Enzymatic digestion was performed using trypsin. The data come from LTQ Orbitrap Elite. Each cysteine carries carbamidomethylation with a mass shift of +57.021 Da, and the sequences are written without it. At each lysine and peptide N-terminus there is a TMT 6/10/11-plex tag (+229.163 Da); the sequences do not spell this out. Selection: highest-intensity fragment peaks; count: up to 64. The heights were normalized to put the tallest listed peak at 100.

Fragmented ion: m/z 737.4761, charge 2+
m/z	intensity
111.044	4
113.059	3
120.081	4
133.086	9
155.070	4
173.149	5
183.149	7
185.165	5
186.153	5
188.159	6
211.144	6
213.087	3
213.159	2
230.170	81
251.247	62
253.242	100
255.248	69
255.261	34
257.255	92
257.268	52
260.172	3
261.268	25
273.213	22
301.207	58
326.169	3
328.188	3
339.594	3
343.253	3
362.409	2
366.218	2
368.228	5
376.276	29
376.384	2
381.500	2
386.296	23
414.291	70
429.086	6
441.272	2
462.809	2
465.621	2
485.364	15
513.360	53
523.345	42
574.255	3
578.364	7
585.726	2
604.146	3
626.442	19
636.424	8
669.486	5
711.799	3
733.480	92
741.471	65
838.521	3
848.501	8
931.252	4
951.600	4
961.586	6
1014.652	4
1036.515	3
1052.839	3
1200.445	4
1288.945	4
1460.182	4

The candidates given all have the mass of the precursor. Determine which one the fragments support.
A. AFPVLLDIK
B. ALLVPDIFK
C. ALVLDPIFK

Which one? C, ALVLDPIFK.

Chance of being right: 99%
Annotated peaks: 376.276 -> y1, 523.345 -> y2, 636.424 -> y3, 733.480 -> y4, 848.501 -> y5, 961.586 -> y6, 301.207 -> b1, 414.291 -> b2, 513.360 -> b3, 626.442 -> b4, 741.471 -> b5, 838.521 -> b6, 951.600 -> b7, 578.364 -> y8-H2O++, 273.213 -> a1, 386.296 -> a2, 485.364 -> a3, 183.149 -> int. PI-CO, 185.165 -> int. LV-CO, 211.144 -> int. PI, 213.087 -> int. DP, 213.159 -> int. LV, 326.169 -> int. LDP, 328.188 -> int. VLD, 441.272 -> int. LVLD, 120.081 -> Imm-F, 230.170 -> whole tag